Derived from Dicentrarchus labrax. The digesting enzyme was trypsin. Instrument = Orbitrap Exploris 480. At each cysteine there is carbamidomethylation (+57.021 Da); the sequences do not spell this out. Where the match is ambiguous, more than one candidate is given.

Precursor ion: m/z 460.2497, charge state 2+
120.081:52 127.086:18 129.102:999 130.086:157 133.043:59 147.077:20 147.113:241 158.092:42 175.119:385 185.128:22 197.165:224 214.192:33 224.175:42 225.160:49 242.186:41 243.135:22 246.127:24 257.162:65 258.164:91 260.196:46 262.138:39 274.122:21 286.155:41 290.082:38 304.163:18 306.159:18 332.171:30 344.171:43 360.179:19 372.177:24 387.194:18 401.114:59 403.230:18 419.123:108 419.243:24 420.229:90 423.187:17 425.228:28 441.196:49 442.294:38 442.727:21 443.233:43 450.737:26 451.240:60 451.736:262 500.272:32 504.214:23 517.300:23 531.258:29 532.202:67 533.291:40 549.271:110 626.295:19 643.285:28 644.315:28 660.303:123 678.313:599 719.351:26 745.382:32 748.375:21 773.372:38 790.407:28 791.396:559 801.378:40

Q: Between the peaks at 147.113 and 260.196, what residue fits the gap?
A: The gap equals 113.083 and corresponds to leucine or isoleucine (L/I), which has a residue mass of 113.084.

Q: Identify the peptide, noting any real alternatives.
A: KIEECLK [99%]

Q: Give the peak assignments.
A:
* 129.102 = y(1)-H2O
* 130.086 = y(1)-NH3
* 133.043 = imm(C(cam))
* 147.113 = y(1)
* 214.192 = a(2)
* 224.175 = b(2)-H2O
* 225.160 = b(2)-NH3
* 242.186 = b(2)
* 243.135 = internal IE
* 246.127 = internal CL-CO
* 260.196 = y(2)
* 274.122 = internal CL
* 290.082 = internal EC
* 372.177 = internal IEE
* 387.194 = b(6)²⁺
* 401.114 = internal EEC-H2O
* 419.123 = internal EEC
* 420.229 = y(3)
* 451.240 = parent-H2O²⁺
* 451.736 = parent-NH3²⁺
* 500.272 = b(4)
* 531.258 = y(4)-H2O
* 549.271 = y(4)
* 660.303 = b(5)
* 678.313 = y(5)
* 791.396 = y(6)

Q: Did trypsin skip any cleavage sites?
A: Missed cleavages: 1; C-terminal to K1.

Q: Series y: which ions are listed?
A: y1, y2, y3, y4, y5 and y6.

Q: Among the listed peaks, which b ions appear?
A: b2, b4, b5 and b6.

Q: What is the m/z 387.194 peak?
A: The m/z 387.194 peak is b(6)²⁺, meaning the first 6 residues (KIEECL), charge 2+.